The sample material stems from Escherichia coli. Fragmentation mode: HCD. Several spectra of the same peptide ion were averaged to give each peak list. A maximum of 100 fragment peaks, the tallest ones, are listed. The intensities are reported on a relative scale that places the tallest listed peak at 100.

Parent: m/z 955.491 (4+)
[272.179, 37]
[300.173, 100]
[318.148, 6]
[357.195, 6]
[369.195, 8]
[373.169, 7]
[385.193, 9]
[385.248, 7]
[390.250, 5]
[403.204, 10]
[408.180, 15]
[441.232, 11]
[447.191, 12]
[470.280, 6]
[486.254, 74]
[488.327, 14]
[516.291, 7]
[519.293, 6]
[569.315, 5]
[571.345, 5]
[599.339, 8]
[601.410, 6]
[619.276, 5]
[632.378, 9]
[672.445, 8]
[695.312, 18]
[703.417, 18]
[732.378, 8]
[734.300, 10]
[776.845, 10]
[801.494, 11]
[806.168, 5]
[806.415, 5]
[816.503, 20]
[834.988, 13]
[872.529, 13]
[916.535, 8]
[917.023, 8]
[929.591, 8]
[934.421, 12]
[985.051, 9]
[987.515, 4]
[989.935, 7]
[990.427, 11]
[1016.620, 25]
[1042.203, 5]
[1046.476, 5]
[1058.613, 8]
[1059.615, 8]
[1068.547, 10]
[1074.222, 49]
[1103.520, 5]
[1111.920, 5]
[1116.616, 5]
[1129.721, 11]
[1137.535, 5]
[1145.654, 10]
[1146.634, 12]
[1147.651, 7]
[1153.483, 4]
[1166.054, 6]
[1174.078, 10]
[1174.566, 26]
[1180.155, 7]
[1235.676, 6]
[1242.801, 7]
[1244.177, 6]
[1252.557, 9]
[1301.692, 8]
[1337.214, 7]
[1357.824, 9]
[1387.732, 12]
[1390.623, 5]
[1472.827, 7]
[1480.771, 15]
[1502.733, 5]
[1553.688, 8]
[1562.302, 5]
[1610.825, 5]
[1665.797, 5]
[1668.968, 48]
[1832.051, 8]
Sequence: LWWIPYGETADQGAYVHYPVDDLLSILALESKR (confidence 99%)
Modifications: none; Theoretical neutral mass: 3817.9356 Da; Share of listed intensity explained: 62%; Species: Escherichia coli
Identified fragments: 300.173 b2, 486.254 b3, 1074.222 y29+++, 1668.968 y15, 272.179 a2, 1174.566 b20++ iso1, 1016.620 y9, 816.503 y7, 703.417 y6, 1480.771 y27++, 834.988 y15++, 1387.732 y25++, 447.191 int PYGE, 1174.078 b20++, 985.051 y17++, 632.378 y5, 1357.824 y12, 1832.051 y16, 599.339 b4, 929.591 y8, 1301.692 y23++, 1180.155 y21++, 385.248 int SILA, 1242.801 y11, 1337.214 y24++, 373.169 int WW, 1235.676 y22-NH3++, 519.293 y4, 1244.177 y22++, 318.148 int PYG, 390.250 y3, 571.345 a4, 1610.825 y29++, 619.276 int PYGETA, 1111.920 y30+++, 1562.302 y28++, 987.515 y27+++